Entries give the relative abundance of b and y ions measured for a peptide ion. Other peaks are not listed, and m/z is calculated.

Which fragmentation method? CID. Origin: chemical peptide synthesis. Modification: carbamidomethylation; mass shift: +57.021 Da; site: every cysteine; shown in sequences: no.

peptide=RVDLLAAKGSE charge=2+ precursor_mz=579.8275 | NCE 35
235.092|2 [y2];
256.177|3 [b2];
292.114|3 [y3];
299.190|2 [b5^2+];
334.708|1 [b6^2+];
370.227|2 [b7^2+];
371.204|27 [b3];
420.209|22 [y4];
434.274|4 [b8^2+];
462.785|25 [b9^2+];
484.288|10 [b4];
491.246|15 [y5];
506.301|29 [b10^2+];
562.283|26 [y6];
597.372|26 [b5];
668.409|48 [b6];
675.367|3 [y7];
739.446|100 [b7];
788.451|18 [y8];
867.541|35 [b8];
903.478|1 [y9];
924.562|2 [b9];
1002.547|1 [y10]

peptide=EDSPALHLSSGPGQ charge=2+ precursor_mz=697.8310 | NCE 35
204.098|1 [y2];
301.151|62 [y3];
358.172|50 [y4];
375.674|2 [b7^2+];
391.693|2 [y8^2+];
429.162|2 [b4];
432.217|8 [b8^2+];
445.204|36 [y5];
475.733|2 [b9^2+];
532.236|55 [y6];
547.759|5 [b11^2+];
575.796|1 [y12^2+];
596.286|7 [b12^2+];
613.283|4 [b6];
624.796|48 [b13^2+];
633.310|13 [y13^2+];
645.320|18 [y7];
782.379|2 [y8];
863.426|98 [b8];
950.458|90 [b9];
1037.490|100 [b10];
1094.511|91 [b11];
1150.585|1 [y12];
1248.585|13 [b13]

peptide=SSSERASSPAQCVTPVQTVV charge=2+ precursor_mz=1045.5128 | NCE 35
446.261|5 [y4];
480.723|2 [b10^2+];
624.767|10 [b12^2+];
642.382|52 [y6];
705.316|9 [b7];
724.825|8 [b14^2+];
743.430|18 [y7];
792.348|45 [b8];
842.498|5 [y8];
850.443|1 [y16^2+];
886.915|24 [b17^2+];
889.401|5 [b9];
914.965|6 [y17^2+];
937.439|43 [b18^2+];
958.481|2 [y18^2+];
960.438|13 [b10];
986.973|55 [b19^2+];
1001.997|1 [y19^2+];
1002.529|9 [y9];
1088.497|22 [b11];
1130.587|4 [y10];
1248.527|4 [b12];
1298.677|28 [y12];
1347.596|34 [b13];
1385.709|7 [y13];
1448.643|100 [b14];
1545.696|1 [b15];
1644.765|15 [b16];
1772.823|2 [b17]

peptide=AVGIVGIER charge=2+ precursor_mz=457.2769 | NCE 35
171.113|18 [b2];
175.119|2 [y1];
228.134|7 [b3];
304.162|6 [y2];
341.218|54 [b4];
343.713|2 [y6^2+];
372.224|8 [y7^2+];
417.246|7 [y3];
421.758|4 [y8^2+];
440.287|39 [b5];
474.267|58 [y4];
497.308|5 [b6];
573.336|100 [y5];
610.392|6 [b7];
686.420|6 [y6];
739.435|2 [b8];
743.441|94 [y7]

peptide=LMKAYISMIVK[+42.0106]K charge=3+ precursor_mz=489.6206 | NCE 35
147.113|3 [y1];
187.117|2 [b3^2+];
245.132|7 [b2];
265.189|12 [y4^2+];
304.167|1 [b5^2+];
317.218|12 [y2];
330.709|19 [y5^2+];
360.709|11 [b6^2+];
373.227|9 [b3];
374.225|38 [y6^2+];
404.225|19 [b7^2+];
416.287|100 [y3];
430.767|3 [y7^2+];
444.264|2 [b4];
469.746|32 [b8^2+];
512.299|18 [y8^2+];
526.288|36 [b9^2+];
529.371|88 [y4];
547.818|3 [y9^2+];
575.822|8 [b10^2+];
607.327|8 [b5];
611.865|31 [y10^2+];
660.411|36 [y5];
660.875|14 [b11^2+];
677.385|13 [y11^2+];
720.411|29 [b6];
747.443|30 [y6];
807.443|32 [b7];
938.484|24 [b8];
1051.568|1 [b9]

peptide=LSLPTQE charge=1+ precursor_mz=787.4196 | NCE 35
276.119|4 [y2];
377.167|2 [y3];
474.219|100 [y4];
512.308|1 [b5];
587.304|23 [y5];
640.366|10 [b6]

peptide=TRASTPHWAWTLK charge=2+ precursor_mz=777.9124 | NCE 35
258.156|6 [b2];
260.197|9 [y2];
329.193|2 [b3];
361.245|26 [y3];
376.196|15 [b7^2+];
416.225|6 [b4];
469.236|36 [b8^2+];
504.754|100 [b9^2+];
517.273|38 [b5];
519.780|2 [y8^2+];
547.324|43 [y4];
570.303|4 [y9^2+];
597.794|45 [b10^2+];
614.326|6 [b6];
618.361|49 [y5];
648.318|83 [b11^2+];
649.338|21 [y11^2+];
704.860|57 [b12^2+];
727.389|9 [y12^2+];
751.385|87 [b7];
804.440|34 [y6];
937.464|60 [b8];
941.499|6 [y7];
1008.501|74 [b9];
1038.552|49 [y8];
1139.600|4 [y9];
1194.580|51 [b10];
1226.632|4 [y10];
1295.628|17 [b11];
1297.669|19 [y11];
1408.712|9 [b12]